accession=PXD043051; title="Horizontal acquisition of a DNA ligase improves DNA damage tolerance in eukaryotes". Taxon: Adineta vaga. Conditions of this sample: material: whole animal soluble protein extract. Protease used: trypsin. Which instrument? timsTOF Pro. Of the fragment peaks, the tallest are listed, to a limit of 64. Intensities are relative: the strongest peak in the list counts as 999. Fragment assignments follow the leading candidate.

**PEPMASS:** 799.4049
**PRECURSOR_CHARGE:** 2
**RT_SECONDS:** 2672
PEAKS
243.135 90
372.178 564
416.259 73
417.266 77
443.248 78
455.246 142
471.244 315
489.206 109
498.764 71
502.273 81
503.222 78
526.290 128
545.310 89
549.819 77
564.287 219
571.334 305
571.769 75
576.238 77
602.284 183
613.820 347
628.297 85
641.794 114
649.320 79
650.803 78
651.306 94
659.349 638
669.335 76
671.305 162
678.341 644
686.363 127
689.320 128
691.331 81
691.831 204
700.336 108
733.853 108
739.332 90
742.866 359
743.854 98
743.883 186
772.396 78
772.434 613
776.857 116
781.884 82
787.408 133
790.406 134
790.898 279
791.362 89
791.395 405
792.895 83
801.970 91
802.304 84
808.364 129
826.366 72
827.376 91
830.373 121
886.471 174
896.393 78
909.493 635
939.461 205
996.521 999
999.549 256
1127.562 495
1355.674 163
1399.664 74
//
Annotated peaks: -
Top hit: unknown
Precursor neutral mass: 1596.795 Da